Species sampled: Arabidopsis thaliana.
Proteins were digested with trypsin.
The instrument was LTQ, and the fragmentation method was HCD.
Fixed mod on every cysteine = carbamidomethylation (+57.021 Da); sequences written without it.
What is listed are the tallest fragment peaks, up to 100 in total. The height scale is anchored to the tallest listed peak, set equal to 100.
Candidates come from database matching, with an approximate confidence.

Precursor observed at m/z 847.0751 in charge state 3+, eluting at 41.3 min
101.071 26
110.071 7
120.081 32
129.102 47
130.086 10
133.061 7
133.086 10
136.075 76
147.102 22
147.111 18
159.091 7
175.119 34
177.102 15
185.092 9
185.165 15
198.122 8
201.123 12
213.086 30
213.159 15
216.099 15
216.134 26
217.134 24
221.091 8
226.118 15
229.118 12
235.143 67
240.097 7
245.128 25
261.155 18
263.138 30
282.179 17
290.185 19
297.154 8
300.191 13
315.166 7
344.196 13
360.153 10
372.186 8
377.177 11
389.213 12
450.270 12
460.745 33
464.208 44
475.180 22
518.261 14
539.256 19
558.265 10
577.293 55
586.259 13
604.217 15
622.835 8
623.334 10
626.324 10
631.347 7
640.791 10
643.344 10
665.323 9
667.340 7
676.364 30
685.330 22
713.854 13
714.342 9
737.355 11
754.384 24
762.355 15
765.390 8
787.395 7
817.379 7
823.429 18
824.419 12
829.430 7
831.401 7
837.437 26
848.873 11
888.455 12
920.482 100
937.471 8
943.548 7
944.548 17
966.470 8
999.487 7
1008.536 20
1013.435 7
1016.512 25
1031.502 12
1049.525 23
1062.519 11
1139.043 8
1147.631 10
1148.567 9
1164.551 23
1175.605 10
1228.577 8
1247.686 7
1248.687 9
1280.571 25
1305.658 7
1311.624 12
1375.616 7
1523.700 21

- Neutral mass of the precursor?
  2538.203 Da. Working: subtract the proton mass 1.00728 from the m/z, then multiply by 3.

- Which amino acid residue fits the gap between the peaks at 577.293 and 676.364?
  It works out to 99.071, which fits valine (V) (residue mass 99.068).

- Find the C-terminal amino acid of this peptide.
  Arginine, written R.

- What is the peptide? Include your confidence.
  VYSKPQGQQPDFDEPFVLSSDR
How sure: almost certain, 99%

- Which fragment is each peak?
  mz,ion
101.071,imm. Q
120.081,imm. F
136.075,imm. Y
175.119,y1
185.092,internal PD-CO
185.165,internal VL-CO
198.122,internal PQ-CO
201.123,internal LS
213.086,internal PD
213.159,internal VL
216.134,internal SK
226.118,internal PQ
235.143,a2
245.128,b2-H2O
263.138,b2
282.179,internal VLS-H2O
300.191,internal VLS
344.196,internal PFV
360.153,y3-NH3
372.186,b7-NH3²⁺
377.177,y3
460.745,y8²⁺
464.208,y4
475.180,internal PDFD
539.256,internal PQGQQ
577.293,y5
631.347,internal PFVLSS
676.364,y6
762.355,y13²⁺
817.379,y14-H2O²⁺
823.429,y7
888.455,b8
920.482,y8
999.487,b9-NH3
1016.512,b9
1049.525,y9
1139.043,y20²⁺
1164.551,y10
1311.624,y11
1523.700,y13

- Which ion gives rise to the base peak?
  The signal at m/z 920.482 is annotated y8: the last 8 residues (PFVLSSDR), charge 1+.